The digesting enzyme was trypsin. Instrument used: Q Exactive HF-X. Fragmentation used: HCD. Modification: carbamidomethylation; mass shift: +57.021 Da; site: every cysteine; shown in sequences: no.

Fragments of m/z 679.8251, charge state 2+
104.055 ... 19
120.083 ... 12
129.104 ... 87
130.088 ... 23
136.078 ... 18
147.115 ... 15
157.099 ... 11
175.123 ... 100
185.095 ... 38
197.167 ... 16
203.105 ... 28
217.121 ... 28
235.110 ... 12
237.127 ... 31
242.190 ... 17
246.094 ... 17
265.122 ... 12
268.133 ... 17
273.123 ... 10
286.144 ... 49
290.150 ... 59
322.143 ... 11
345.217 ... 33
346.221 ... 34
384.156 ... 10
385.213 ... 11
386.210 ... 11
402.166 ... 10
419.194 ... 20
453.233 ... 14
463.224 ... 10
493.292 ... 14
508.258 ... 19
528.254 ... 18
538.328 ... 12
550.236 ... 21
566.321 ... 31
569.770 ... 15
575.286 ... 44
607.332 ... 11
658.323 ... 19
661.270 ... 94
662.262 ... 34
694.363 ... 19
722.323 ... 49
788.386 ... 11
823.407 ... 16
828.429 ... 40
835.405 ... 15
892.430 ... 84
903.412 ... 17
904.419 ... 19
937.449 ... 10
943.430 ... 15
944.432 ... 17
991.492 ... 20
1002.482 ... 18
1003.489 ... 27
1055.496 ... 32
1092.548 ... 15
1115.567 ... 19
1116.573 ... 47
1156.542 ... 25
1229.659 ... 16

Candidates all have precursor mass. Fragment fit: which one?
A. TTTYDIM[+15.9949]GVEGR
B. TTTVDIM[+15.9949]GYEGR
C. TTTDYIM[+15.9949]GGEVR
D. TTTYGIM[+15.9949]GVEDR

D - TTTYGIM[+15.9949]GVEDR. b and y ions matched to peaks: 5 for A, 4 for B, 4 for C and 10 for D.

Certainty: 99%
Peak identities:
y(1): 175.12
y(2): 290.15
y(3): 419.19
y(5): 575.29
y(6): 722.32
y(7): 835.41
y(8): 892.43
y(9): 1055.50
y(9)^2+: 528.25
y(10): 1156.54
b(2): 203.11
y(2)-17: 273.12
y(3)-17: 402.17
y(6)-64: 658.32
y(8)-64: 828.43
y(9)-64: 991.49
y(10)-64: 1092.55
y(10)-18^2+: 569.77
b(2)-18: 185.10
b(3)-18: 286.14
internal TYG: 322.14
immonium M: 104.06
immonium Y: 136.08